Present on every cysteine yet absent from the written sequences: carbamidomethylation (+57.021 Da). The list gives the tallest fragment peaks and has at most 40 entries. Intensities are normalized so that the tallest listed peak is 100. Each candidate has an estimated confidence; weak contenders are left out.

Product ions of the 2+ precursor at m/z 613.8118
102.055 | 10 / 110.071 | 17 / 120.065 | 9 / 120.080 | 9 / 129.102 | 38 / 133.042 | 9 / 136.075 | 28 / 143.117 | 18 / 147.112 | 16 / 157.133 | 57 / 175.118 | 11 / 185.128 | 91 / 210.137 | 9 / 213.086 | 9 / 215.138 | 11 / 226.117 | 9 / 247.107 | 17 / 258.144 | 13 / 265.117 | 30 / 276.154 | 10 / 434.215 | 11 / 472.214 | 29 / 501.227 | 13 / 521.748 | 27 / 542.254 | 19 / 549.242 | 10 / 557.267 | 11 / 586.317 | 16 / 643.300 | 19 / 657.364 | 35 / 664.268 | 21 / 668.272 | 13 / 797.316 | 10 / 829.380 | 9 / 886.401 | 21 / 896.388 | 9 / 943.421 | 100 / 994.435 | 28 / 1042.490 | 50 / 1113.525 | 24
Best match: IAVGGWTHEEK
How sure: near certain
PTMs: none; Elemental formula: C55H83N15O17; Bond coverage: 9 of 10; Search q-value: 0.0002; Measured neutral mass: 1225.609 Da; Termini: one end was not made by the enzyme; Order taken from the database: H8-E9
Labelled peaks:
147.112 y(1)
276.154 y(2)
542.254 y(4)
643.300 y(5)
829.380 y(6)
886.401 y(7)
943.421 y(8)
472.214 y(8)^2+
1042.490 y(9)
521.748 y(9)^2+
1113.525 y(10)
557.267 y(10)^2+
185.128 b(2)
129.102 y(1)-H2O
258.144 y(2)-H2O
157.133 a(2)
102.055 immonium E
110.071 immonium H

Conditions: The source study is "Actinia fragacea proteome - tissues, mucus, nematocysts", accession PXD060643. This sample is of Actinia fragacea origin. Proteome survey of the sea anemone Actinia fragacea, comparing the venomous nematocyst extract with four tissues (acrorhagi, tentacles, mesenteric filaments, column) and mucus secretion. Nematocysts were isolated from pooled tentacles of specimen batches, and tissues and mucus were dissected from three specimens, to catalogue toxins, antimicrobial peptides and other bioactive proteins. Experimental condition: extract: SDT buffer protein extract, trypsin digest. The digestion used trypsin. MS/MS acquired on Q Exactive HF.